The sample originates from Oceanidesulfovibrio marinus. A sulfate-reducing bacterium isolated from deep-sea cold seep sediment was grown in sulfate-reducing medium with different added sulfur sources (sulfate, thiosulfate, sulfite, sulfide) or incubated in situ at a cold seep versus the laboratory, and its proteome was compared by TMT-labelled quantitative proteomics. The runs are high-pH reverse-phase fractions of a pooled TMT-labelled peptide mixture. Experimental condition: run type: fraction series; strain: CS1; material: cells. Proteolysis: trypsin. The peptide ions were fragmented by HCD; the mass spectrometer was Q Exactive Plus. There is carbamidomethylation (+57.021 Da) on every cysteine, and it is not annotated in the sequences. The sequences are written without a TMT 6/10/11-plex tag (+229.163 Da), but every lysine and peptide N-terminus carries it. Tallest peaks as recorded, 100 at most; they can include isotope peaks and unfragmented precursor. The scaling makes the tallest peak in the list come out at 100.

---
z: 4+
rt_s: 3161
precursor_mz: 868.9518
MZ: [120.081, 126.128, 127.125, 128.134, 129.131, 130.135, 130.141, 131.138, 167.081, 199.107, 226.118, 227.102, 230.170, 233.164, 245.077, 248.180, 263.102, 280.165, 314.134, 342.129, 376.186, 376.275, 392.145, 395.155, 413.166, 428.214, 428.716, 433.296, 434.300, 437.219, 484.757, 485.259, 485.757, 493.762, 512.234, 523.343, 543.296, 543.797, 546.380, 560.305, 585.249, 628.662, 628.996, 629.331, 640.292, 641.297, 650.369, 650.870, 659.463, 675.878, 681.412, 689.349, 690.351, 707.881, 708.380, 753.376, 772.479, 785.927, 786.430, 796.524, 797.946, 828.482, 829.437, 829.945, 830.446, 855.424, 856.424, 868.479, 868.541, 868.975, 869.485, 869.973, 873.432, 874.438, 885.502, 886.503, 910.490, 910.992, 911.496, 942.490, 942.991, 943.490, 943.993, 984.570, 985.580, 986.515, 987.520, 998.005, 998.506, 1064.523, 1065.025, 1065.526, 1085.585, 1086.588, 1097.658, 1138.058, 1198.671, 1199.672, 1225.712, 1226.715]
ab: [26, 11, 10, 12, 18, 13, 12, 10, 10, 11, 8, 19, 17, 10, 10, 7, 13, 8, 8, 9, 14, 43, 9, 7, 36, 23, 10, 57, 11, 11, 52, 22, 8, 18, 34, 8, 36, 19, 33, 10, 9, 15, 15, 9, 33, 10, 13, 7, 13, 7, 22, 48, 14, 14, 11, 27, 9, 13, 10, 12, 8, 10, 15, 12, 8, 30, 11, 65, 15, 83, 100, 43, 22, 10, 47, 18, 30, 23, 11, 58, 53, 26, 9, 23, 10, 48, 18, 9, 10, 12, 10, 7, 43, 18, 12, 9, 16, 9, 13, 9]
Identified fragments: y15^2+ (942.490) | y2 (433.296) | y15^2+ iso1 (942.991) | b4 (689.349) | b7 (986.515) | y1 (376.275) | b8 (1085.585) | y3 (546.380) | y15-CH4SO^2+ (910.490) | b6-H2O (855.424) | Imm-F (120.081) | y15^2+ iso2 (943.490) | y15-CH4SO^2+ iso1 (910.992) | b6 (873.432) | internal EP (227.102) | b7 iso1 (987.520) | b8 iso1 (1086.588) | reporter ion (129.131) | intact tag (230.170) | b9 (1198.671) | y13^2+ (829.437) | y15^3+ (628.662) | y15^3+ iso1 (628.996) | internal LFD (376.186) | b4 iso1 (690.351) | y10^2+ (707.881) | y12^2+ (785.927) | y4 (659.463) | y9^2+ (650.369) | internal FD (263.102) | reporter ion (130.135) | y5 (796.524) | reporter ion (128.134) | y13^2+ iso1 (829.945) | y17^2+ (1064.523) | reporter ion (130.141) | y10^2+ iso1 (708.380) | y15-CH4SO^2+ iso2 (911.496) | b6-H2O iso1 (856.424) | internal EP-CO (199.107) | reporter ion (126.128) | y2 iso1 (434.300) | internal DE (245.077) | reporter ion (131.138) | b3 (560.305) | reporter ion (127.125) | b6 iso1 (874.438) | y12^2+ iso1 (786.430) | y17^2+ iso1 (1065.025) | y16-H2O^2+ iso1 (998.506) | internal FDE (392.145) | y18^2+ (1138.058) | internal DEP (342.129) | y15^2+ iso3 (943.993) | b9 iso1 (1199.672) | y15^3+ iso2 (629.331) | y16-H2O^2+ (998.005) | internal PESGVD (585.249) | internal EPS (314.134) | y13^2+ iso2 (830.446) | y17^2+ iso2 (1065.526) | y10-CH4SO^2+ (675.878) | y9^2+ iso1 (650.870)
Ranked matches:
- MAQEPSLVLFDEPESGVDLENM[Oxidation]HLIGK - secure, 99%
Chemical formula: C147[13C]8H248N34[15N]2O49S2 | Share of listed intensity explained: 56% | Bond coverage: 17 of 26 | Protein match: ABC transporter ATP-binding protein (DQK91_11760, A0A6P1ZJG6) | Protein positions: 145-171 | Cleavage: one end was not made by the enzyme | Order taken from the database: M1-Q3, P5-S6, D11-E12, P13-E14, G16-V17, L19-M22